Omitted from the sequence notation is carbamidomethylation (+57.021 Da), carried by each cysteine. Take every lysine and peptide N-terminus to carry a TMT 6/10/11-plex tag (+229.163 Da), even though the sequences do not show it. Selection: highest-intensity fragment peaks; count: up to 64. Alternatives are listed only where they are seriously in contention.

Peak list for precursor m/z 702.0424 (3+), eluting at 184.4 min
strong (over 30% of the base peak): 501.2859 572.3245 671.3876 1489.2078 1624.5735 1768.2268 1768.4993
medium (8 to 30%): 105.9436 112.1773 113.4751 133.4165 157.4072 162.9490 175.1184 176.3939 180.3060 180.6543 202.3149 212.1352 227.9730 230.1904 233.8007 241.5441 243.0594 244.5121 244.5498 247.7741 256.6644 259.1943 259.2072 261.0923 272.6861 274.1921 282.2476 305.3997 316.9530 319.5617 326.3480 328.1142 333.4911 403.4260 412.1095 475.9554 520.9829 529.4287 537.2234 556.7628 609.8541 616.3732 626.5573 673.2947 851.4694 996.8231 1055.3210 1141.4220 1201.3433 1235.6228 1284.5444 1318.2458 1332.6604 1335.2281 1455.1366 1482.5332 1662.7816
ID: DGVAVTPDDEIFQLLSR
Confidence: fairly confident, 90%
Elemental formula: C90[13C]4H151N22[15N]O31; Share of listed intensity explained: 25%; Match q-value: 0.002; Neutral mass: 2103.105 Da; Order not shown by the fragments: D1-V3, D8-F12, Q13-S16
Assignments: 175.1184 is y1, 328.1142 is internal PDD, 501.2859 is b3, 572.3245 is b4, 616.3732 is y5, 671.3876 is b5, 851.4694 is b7-H2O, 1235.6228 is y10, 1332.6604 is y11

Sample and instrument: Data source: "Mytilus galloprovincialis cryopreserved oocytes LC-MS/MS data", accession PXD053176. Sample organism: Mytilus galloprovincialis. Experimental condition: material: oocytes; multiplexed conditions: seawater control, DMSO 1.5 M, ethylene glycol 1.5 M, each cryoprotectant with flash freezing or monitored slow freezing; fraction: 3. Proteins were cut into peptides with trypsin. Data were collected on LTQ Orbitrap Elite.